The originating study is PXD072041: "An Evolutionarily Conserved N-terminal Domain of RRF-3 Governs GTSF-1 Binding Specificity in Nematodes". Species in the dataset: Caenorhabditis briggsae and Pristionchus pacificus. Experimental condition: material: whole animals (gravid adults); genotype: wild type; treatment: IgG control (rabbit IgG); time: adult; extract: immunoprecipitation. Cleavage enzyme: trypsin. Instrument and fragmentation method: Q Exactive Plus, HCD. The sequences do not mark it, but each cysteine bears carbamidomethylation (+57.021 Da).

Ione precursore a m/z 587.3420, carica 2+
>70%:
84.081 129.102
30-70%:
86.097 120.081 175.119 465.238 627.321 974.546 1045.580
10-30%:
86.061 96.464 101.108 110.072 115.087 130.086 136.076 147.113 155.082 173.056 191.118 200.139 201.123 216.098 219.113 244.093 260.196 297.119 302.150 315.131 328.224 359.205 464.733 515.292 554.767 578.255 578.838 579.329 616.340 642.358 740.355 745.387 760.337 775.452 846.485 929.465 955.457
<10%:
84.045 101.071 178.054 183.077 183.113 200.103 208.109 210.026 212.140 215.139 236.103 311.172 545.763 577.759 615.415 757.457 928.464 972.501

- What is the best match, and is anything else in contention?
  KAQACTILLR - secure

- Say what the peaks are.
  84.045 Q-17 immonium, 84.081 K-17 immonium, 86.097 L/I immonium, 101.071 Q immonium, 101.108 a1, 175.119 y1, 183.113 b2-17, 200.139 b2, 311.172 b3-17, 328.224 int. TIL, 615.415 y5, 775.452 y6, 846.485 y7, 974.546 y8, 1045.580 y9

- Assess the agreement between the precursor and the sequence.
  The expected m/z is 587.3423, making the error -0.4 ppm.

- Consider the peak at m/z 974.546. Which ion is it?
  The identity of the m/z 974.546 peak is y8: the last 8 residues (QACTILLR), charge 1+.